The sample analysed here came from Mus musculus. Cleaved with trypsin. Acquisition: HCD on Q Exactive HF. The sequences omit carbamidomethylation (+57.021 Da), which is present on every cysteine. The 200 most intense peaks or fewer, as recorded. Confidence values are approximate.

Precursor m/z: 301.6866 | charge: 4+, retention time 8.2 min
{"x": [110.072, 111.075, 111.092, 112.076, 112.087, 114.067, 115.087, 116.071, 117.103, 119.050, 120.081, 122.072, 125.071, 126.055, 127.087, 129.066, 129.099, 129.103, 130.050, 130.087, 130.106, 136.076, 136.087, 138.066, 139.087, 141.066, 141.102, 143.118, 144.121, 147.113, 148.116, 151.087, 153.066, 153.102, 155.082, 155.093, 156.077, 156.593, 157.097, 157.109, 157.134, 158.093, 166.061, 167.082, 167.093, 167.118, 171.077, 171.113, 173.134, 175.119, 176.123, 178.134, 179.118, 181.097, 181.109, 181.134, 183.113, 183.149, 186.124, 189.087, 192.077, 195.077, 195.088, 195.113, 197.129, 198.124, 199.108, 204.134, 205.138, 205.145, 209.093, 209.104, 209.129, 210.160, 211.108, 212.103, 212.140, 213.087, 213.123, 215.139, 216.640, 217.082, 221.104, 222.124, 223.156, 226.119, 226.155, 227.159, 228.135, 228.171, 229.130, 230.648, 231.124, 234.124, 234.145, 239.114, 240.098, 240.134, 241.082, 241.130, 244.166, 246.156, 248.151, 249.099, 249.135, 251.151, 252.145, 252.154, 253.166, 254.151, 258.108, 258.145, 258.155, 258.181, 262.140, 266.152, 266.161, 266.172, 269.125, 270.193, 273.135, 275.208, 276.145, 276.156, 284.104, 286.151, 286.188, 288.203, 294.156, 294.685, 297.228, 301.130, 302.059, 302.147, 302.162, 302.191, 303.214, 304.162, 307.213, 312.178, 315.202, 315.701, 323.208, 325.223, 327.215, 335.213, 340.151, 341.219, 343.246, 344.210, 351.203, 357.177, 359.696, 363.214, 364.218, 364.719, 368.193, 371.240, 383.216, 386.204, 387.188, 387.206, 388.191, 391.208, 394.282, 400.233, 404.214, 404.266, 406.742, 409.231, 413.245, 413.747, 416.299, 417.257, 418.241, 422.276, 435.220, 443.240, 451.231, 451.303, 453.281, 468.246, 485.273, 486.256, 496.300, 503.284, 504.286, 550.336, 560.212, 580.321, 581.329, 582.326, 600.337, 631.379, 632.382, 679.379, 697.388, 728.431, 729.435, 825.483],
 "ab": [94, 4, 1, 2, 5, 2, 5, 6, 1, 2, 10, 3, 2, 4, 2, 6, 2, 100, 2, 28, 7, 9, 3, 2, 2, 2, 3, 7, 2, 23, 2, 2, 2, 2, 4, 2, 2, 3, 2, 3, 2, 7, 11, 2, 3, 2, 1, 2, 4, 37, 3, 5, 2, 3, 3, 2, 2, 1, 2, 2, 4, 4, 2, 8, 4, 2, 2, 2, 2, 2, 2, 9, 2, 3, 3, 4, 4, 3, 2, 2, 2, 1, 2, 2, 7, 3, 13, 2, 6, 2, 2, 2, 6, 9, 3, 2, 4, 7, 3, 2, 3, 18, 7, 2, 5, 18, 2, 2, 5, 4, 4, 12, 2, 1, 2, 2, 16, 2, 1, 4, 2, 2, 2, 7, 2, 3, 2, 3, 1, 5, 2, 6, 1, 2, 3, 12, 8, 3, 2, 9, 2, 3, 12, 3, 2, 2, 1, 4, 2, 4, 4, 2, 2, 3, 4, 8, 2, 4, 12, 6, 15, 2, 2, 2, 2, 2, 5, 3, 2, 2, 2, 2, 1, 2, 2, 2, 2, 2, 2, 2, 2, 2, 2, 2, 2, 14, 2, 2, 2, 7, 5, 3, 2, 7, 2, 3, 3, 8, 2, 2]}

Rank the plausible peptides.
LHKPPKVQEK
Confidence: firm, 99%

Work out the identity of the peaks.
147.11: y1; 276.16: y2; 404.21: y3; 503.28: y4; 252.15: y4++; 631.38: y5; 728.43: y6; 364.72: y6++; 825.48: y7; 413.25: y7++; 364.22: y9+++; 251.15: b2; 127.09: b3+++; 129.10: y1-H2O; 130.09: y1-NH3; 258.15: y2-H2O; 386.20: y3-H2O; 387.19: y3-NH3; 485.27: y4-H2O; 486.26: y4-NH3; 223.16: a2; 323.21: KPP internal; 325.22: PKV internal; 357.18: VQE internal; 363.21: HKP internal; 422.28: PPKV internal; 451.30: KPPK internal; 453.28: PKVQ internal; 550.34: PPKVQ internal; 582.33: PKVQE internal; 679.38: PPKVQE internal; 110.07: imm(H); 111.08: imm(H) isotope; 130.11: y1-H2O isotope; 148.12: y1 isotope; 252.15: b2 isotope; 387.21: y3-H2O isotope; 388.19: y3-NH3 isotope; 413.75: y7++ isotope; 504.29: y4 isotope; 632.38: y5 isotope; 729.44: y6 isotope

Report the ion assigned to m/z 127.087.
The peak at m/z 127.087 belongs to b3+++, i.e. the first 3 residues (LHK), charge 3+.

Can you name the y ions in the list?
y1, y2, y3, y4, y5, y6, y7 and y9.